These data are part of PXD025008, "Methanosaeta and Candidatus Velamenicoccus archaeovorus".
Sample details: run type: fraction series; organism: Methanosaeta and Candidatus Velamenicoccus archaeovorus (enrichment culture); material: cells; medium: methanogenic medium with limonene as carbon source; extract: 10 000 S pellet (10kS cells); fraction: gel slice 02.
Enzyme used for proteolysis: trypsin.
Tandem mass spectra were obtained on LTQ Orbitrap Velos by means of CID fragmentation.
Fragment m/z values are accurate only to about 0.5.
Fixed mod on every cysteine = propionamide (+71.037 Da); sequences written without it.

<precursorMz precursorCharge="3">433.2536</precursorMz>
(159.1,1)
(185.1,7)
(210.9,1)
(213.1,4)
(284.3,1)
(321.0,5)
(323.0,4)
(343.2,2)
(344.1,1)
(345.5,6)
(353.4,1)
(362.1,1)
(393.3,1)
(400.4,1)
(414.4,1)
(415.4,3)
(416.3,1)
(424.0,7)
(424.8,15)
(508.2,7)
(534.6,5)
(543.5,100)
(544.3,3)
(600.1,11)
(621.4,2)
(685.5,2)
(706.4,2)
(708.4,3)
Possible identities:
- VIANNTPAELKK - 90%
Elemental formula: C57H100N16O18
Explained intensity: 66%
Cleavages seen: 4 of 11
Residues whose order the peaks leave open: N4-T6, P7-K12
Fragment assignments:
685.5 y6
343.2 y6 2+
508.2 y9 2+
543.5 y10 2+
600.1 y11 2+
213.1 b2
185.1 a2